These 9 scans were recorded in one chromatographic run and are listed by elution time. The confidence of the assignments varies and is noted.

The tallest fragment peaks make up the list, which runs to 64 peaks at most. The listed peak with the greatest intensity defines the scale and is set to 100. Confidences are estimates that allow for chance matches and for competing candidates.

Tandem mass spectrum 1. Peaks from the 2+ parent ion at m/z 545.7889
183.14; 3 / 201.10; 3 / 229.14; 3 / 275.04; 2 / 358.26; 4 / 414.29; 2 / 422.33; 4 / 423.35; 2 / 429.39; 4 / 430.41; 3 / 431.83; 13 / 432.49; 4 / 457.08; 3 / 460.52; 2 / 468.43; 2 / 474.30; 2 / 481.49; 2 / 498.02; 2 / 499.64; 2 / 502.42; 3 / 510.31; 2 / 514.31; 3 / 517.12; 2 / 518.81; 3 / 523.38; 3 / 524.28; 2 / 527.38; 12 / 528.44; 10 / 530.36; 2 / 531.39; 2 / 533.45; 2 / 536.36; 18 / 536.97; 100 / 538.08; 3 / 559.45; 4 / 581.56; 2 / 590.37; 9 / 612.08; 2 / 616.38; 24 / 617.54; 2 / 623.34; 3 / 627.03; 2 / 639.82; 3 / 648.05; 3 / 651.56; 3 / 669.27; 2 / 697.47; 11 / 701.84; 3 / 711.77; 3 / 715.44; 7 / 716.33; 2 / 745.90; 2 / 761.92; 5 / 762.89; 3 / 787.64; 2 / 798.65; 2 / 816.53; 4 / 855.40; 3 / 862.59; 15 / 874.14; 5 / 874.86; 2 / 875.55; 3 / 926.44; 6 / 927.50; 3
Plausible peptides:
1. EVFVGHFQK (prob. 98%)
Matched intensity: 54%; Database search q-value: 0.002
Ion assignments: p-H2O++ = 536.97, y5 = 616.38, y7 = 862.59, y7++ = 431.83, y6-H2O = 697.47, y6 = 715.44, b8-H2O = 926.44, y3 = 422.33, y4 = 559.45, b7 = 816.53, b2 = 229.14, b5-H2O = 514.31, y5 iso1 = 617.54, y6 iso1 = 716.33

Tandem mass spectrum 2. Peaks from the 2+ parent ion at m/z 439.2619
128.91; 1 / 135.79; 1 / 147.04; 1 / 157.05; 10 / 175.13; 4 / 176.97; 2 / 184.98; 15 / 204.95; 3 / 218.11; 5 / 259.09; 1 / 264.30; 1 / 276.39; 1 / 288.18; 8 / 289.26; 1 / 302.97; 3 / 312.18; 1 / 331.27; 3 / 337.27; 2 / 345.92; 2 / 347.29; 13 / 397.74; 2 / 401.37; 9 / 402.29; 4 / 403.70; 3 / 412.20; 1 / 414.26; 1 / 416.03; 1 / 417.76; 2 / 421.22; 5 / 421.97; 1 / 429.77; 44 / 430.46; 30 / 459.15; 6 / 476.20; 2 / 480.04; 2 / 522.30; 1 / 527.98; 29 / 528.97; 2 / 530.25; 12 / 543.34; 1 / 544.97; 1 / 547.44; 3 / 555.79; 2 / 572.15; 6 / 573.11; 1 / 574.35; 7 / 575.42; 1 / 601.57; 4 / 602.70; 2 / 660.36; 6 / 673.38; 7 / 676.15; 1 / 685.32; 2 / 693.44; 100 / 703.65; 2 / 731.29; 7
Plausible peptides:
1. ALYQALAK (prob. 98%)
Matched intensity: 59%; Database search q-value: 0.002
Ion assignments: y6 = 693.44, p-H2O++ = 429.77, b2 = 184.98, y6++ = 347.29, y5 or b5-NH3 = 530.25, a2 = 157.05, b7 = 731.29, b6 = 660.36, b4-NH3 = 459.15, y2 = 218.11, y7++ = 403.70, b5 = 547.44, y3 = 331.27, b4 = 476.20

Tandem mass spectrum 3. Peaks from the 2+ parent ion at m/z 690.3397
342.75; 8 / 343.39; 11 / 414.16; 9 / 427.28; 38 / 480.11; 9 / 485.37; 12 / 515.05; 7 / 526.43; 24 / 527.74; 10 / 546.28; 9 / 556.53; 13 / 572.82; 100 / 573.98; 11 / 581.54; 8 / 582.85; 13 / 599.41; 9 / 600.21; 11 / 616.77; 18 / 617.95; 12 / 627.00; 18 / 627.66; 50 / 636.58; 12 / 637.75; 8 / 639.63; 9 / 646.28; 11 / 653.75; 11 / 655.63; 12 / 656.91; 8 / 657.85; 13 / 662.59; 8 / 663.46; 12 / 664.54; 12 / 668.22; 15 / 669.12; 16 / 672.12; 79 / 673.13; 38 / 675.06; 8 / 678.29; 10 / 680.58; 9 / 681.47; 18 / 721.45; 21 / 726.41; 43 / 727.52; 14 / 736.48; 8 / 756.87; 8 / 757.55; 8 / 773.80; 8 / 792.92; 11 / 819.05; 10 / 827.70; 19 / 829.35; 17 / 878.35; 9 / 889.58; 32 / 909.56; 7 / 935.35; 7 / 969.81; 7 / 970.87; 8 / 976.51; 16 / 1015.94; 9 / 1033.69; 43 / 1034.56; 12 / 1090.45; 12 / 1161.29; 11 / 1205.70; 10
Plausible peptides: unknown

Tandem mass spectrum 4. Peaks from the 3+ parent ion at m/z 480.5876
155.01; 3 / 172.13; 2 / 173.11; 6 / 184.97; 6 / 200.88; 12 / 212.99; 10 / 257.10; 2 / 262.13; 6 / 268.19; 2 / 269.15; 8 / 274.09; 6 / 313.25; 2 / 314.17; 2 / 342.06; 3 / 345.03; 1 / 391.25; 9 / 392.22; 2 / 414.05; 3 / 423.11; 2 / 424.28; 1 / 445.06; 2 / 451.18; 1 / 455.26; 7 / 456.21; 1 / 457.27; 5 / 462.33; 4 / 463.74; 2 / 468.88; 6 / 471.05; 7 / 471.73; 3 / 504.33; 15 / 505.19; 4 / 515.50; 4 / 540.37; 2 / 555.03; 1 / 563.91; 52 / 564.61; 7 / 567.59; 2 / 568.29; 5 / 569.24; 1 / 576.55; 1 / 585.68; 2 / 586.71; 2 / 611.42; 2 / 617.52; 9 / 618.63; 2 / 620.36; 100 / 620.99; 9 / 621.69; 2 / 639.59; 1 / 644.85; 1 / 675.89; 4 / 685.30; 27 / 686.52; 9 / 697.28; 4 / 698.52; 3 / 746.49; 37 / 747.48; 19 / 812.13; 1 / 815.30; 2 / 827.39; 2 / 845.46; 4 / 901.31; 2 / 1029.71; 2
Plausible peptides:
1. AELPKFEYEVSK (prob. 95%)
Matched intensity: 45%; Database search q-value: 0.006
Ion assignments: y10++ = 620.36, y9++ = 563.91, y11++ = 685.30, b2 = 200.88, a2 = 173.11, y4 = 462.33, y8++ = 515.50, y8 = 1029.71, y7 = 901.31

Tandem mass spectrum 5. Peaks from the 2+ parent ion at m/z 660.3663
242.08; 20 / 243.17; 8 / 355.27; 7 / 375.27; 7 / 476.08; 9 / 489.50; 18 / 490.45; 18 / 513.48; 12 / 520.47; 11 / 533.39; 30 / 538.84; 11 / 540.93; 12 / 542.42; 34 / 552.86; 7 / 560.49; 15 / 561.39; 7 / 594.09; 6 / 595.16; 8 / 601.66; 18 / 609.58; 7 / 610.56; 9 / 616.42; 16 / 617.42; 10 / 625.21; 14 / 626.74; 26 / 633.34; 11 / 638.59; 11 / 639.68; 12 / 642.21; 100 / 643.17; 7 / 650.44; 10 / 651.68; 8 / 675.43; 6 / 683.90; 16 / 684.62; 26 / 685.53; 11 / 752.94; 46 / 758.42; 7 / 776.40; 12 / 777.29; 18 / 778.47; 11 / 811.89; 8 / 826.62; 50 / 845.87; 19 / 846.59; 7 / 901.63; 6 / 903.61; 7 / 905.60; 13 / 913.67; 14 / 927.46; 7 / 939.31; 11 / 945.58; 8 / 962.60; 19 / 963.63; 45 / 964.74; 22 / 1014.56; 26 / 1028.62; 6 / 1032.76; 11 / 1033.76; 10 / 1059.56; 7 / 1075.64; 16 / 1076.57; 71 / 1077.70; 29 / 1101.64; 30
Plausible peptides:
1. AFSTSPQILVEK (prob. 95%)
Matched intensity: 19%; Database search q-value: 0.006
Ion assignments: y7 = 826.62, y10-H2O++ = 542.42, y10 = 1101.64, y9 = 1014.56, y5 = 601.66, y8 = 913.67, y11++ = 625.21, b9 = 945.58, y3 = 375.27, b9-H2O = 927.46

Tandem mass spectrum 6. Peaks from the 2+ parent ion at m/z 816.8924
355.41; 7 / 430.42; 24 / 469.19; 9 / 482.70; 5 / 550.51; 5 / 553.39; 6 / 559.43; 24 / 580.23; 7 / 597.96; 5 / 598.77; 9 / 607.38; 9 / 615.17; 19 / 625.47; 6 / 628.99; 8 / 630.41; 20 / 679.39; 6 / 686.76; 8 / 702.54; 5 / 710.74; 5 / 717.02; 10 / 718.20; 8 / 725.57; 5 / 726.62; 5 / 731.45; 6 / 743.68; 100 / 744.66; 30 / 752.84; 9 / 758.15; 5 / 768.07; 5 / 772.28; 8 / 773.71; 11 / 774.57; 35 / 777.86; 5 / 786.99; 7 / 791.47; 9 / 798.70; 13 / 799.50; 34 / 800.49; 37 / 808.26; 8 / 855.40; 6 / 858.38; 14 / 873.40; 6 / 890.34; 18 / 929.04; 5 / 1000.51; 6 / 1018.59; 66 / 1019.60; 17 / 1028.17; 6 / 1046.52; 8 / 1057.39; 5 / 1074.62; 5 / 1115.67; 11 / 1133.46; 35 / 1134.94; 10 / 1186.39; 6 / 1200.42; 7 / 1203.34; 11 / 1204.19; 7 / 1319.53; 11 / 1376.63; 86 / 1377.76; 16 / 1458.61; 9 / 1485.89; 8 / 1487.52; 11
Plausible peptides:
1. KQGWDC[Carbamidomethyl]DLAEAALR (prob. 99%)
Matched intensity: 63%; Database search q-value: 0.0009
Ion assignments: y7 = 743.68, y12 = 1376.63, y9 = 1018.59, y10 = 1133.46, y7 iso1 = 744.66, y5 = 559.43, y4 = 430.42, y6 = 630.41, b5 = 615.17, b7 = 890.34, y9 iso1 = 1019.60, y12 iso1 = 1377.76, y8 = 858.38, y11 = 1319.53, y10-H2O = 1115.67, y13-NH3 = 1487.52, b10 = 1203.34, b13 = 1458.61, y13++ = 752.84, a9 = 1046.52, b10 iso1 = 1204.19, b7-NH3 = 873.40, y9-H2O = 1000.51, b10-NH3 = 1186.39, b9 = 1074.62, b9-NH3 = 1057.39, y7-H2O = 725.57, b6-NH3 = 758.15

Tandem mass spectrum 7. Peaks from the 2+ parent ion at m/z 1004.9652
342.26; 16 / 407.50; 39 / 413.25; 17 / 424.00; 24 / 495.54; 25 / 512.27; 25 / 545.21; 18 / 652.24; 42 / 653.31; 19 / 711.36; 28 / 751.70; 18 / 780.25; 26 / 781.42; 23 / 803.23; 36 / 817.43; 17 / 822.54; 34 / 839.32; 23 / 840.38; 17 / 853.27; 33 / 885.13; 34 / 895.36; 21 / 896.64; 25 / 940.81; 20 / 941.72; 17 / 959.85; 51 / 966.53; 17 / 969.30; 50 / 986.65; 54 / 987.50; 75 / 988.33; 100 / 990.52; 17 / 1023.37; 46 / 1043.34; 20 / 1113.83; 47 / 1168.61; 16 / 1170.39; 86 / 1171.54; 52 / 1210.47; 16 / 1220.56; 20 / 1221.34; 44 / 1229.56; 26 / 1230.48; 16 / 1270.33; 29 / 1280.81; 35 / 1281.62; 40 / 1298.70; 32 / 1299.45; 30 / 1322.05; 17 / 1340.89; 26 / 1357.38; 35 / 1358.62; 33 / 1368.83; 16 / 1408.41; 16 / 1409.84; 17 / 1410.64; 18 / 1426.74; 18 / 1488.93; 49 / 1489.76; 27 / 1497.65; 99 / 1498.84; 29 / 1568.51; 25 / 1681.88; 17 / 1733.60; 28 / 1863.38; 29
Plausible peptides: no confident match

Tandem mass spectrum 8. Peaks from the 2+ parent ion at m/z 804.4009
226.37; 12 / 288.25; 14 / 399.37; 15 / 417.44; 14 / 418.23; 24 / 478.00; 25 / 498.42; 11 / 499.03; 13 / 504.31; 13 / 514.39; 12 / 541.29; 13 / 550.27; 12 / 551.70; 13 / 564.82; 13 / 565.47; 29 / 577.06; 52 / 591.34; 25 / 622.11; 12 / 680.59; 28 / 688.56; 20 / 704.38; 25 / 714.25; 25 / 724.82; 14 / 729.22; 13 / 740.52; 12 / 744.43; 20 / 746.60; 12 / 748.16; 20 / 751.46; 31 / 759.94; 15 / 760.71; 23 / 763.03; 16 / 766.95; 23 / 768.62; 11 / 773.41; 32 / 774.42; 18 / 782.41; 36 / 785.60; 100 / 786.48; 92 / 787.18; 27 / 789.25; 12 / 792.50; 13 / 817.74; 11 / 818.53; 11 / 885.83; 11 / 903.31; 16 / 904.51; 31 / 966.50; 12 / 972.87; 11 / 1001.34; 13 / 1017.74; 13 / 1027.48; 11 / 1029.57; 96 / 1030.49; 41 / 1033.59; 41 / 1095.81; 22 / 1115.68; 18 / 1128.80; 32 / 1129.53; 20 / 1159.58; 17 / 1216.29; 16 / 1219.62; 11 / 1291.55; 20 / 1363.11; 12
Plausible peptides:
1. VMGTSVESIIATEDR (prob. 60%)
2. something else (prob. 40%)
Ion assignments: y9 = 1033.59, b8-H2O = 773.41, y8 = 904.51, y6 or b7 = 704.38, y5 = 591.34, b8-H2O iso1 = 774.42, b3 = 288.25, y11 = 1219.62

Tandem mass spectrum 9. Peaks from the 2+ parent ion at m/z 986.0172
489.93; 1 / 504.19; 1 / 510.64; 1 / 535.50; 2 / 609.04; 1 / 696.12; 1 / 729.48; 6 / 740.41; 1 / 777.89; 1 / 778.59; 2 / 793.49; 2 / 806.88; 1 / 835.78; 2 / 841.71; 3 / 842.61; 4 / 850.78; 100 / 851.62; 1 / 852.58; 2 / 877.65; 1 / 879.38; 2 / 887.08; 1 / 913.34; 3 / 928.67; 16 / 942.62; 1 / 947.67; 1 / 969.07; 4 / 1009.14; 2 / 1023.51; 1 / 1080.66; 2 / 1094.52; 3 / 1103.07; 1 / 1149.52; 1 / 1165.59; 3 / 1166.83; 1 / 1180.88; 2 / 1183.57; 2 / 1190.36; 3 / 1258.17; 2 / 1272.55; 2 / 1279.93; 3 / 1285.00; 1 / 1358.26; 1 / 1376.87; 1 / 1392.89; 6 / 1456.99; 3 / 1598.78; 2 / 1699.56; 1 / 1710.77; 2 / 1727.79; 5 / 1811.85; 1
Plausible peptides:
1. DGVPPILNALEVENHEPK (prob. 99%)
Matched intensity: 65%; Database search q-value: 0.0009
Ion assignments: y15++ = 850.78, y17++ = 928.67, y12 = 1392.89, b16 = 1727.79, y10 = 1165.59, y9 = 1094.52, y7 = 852.58, b15 = 1598.78, a8 = 778.59

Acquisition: Cells harvested by centrifugation; 100 µg total protein digested per sample; peptides separated into eight fractions, each analysed by LC-MS/MS on LTQ Orbitrap Elite. The peptides result from digestion with trypsin. For these spectra the fragmentation method was CID. Fragment m/z values are accurate only to about 0.5.